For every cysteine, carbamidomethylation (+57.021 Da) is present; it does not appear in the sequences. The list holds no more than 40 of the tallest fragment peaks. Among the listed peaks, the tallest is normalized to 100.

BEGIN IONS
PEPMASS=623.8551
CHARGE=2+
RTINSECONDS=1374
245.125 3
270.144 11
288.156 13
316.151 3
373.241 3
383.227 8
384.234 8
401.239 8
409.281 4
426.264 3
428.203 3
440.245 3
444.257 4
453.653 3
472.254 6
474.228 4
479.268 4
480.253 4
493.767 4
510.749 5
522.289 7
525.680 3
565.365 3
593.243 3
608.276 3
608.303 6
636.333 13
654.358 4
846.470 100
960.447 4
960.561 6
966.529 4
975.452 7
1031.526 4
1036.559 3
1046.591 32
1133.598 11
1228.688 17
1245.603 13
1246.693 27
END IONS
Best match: TVSIPLNFLDK
Confidence: confident, 99%
PTMs: none
Chemical formula: C58H95N13O17
Monoisotopic mass: 1245.6969 Da
Precursor mass error: -1.0 ppm
Share of listed intensity explained: 61%
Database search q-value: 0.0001
Taxon: Akkermansia muciniphila
Measured neutral mass: 1245.696 Da
Peak labels: y4 = 522.289 | y5 = 636.333 | y7 = 846.470 | y9 = 1046.591 | b3 = 288.156 | b4 = 401.239 | b3-H2O = 270.144 | b4-H2O = 383.227 | a4 = 373.241 | precursor = 1246.693 | PLNF internal = 472.254

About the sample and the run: Biological source: Akkermansia muciniphila ATCC BAA-835. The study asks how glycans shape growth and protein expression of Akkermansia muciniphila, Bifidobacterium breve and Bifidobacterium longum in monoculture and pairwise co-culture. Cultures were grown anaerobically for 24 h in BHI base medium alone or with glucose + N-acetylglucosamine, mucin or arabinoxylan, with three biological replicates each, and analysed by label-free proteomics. Experimental condition: strain: ATCC BAA-835; treatment: monoculture; medium: BHI base medium; material: cell pellet; time: 24 h. The sample was digested using trypsin. The instrument used was timsTOF Pro.